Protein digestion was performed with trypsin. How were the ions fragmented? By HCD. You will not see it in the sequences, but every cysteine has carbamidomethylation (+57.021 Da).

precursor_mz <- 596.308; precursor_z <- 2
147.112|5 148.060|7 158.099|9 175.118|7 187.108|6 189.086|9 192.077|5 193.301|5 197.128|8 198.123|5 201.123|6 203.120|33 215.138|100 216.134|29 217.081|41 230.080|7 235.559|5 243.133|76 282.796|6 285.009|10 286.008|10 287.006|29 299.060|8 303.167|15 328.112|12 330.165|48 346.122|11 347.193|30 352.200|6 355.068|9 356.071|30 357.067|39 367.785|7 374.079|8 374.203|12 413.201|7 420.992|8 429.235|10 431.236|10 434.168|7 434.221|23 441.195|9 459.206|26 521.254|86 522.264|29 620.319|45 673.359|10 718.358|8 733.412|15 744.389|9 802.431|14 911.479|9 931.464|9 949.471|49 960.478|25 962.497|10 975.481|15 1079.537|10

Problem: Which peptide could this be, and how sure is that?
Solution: IESELVSSKAE
Estimated confidence: 0.99

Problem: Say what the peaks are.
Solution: {"y1": 148.060, "internal VS": 187.108, "internal ES-28": 189.086, "internal SK-18": 198.123, "a2": 215.138, "internal SK": 216.134, "internal ES": 217.081, "b2": 243.133, "internal SSK": 303.167, "internal ESE-18": 328.112, "b3": 330.165, "internal ESE": 346.122, "y3": 347.193, "internal SSKA": 374.203, "internal SELV": 429.235, "y4": 434.221, "b4-18": 441.195, "b4": 459.206, "y5": 521.254, "y6": 620.319, "y7": 733.412, "y9-18": 931.464, "y9": 949.471}

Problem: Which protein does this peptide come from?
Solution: Large ribosomal subunit protein bL19 (rplS, Q6ML99, Bdellovibrio bacteriovorus), residues 113 to 123.